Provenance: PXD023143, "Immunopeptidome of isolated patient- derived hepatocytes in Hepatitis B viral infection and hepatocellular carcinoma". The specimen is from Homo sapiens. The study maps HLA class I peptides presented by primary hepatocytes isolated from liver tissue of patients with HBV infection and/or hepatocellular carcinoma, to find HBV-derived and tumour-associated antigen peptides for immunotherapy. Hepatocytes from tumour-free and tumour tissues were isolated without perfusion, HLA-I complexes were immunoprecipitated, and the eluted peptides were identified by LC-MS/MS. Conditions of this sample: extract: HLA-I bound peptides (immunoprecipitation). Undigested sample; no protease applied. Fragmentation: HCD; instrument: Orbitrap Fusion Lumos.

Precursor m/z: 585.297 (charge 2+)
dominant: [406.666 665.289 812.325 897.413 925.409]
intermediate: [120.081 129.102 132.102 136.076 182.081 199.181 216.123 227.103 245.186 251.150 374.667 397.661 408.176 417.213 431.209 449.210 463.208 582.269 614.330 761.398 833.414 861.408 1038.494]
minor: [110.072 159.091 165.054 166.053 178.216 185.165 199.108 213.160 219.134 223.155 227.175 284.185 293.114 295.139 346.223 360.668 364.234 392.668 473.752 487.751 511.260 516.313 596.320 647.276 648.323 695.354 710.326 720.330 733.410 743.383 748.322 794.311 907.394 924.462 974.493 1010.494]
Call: ERDTYM(ox)LLL
Confidence: 99%
Next best: -
Mods: oxidation on M6
Monoisotopic mass: 1168.5798 Da
Explained intensity: 61%
Bond coverage: 4 of 8
From protein: Tumor necrosis factor alpha-induced protein 2 (TNFAIP2, Q03169)
Position in protein: 271-279
Species: Homo sapiens
Precursor neutral mass: 1168.579 Da
Order not shown by the fragments: E1-Y5
Labelled peaks:
132.102,y1
136.076,imm(Y)
227.175,y2-H2O
245.186,y2
397.661,b6-H2O^2
406.666,b6^2
463.208,b7^2
647.276,b5-H2O
665.289,b5
748.322,b6-CH4SO
794.311,b6-H2O
812.325,b6
861.408,b7-CH4SO
897.413,a7
907.394,b7-H2O
925.409,b7
974.493,b8-CH4SO
1010.494,a8
1038.494,b8
Likely interfering peptide: HLISYFPEY, charge 2, m/z 584.79; its peaks: y1 182.081, b2 251.150, b3 364.234, y3 408.176, b5 614.330, b6 761.398